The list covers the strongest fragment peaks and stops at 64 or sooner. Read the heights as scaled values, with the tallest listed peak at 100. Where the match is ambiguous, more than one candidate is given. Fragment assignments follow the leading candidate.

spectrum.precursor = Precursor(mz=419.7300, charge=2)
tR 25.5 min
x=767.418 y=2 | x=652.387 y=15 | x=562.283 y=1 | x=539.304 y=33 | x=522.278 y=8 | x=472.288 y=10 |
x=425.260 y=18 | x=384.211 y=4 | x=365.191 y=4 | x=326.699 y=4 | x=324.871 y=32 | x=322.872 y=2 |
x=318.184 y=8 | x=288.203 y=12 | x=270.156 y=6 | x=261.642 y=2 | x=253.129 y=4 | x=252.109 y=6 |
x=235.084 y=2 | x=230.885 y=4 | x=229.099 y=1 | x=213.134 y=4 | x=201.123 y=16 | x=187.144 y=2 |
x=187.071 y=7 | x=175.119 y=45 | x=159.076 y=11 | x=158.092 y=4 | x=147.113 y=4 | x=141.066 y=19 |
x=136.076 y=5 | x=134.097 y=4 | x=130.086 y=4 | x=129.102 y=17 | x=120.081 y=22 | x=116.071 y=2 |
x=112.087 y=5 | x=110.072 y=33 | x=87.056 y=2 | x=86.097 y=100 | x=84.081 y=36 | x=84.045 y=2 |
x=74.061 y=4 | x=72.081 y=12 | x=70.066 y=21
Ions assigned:
86.097	imm(L/I)
175.119	y1
539.304	y4
110.072	imm(H)
425.260	y3
652.387	y5
288.203	y2
159.076	a2
318.184	y5-NH3++
522.278	y4-NH3
187.071	b2
270.156	y4++
252.109	internal-NH
112.087	imm(R-NH3)
158.092	y1-NH3
365.191	internal-LNH
326.699	y5++
384.211	y6++
87.056	imm(N)
261.642	y4-NH3++
767.418	y6
First choice: ADLNHLR
Confidence: 0.99
Bond coverage: 6 of 6

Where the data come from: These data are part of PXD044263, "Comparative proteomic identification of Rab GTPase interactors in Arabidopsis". Sample source (organism): Arabidopsis thaliana. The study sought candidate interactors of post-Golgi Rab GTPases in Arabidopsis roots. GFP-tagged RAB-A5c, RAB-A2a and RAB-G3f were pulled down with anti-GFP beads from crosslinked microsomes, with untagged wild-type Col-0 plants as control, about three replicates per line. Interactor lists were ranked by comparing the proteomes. Sample details: strain: Col-0; material: roots; treatment: naphthyl acetic acid; dose: 5 µM; time: 3 days after treatment (17 days growth); medium: 0.3x Murashige and Skoog, 1% sucrose, liquid; extract: anti-GFP co-immunoprecipitation of crosslinked microsomes. Digestion protease: trypsin. MS instrument: Q Exactive.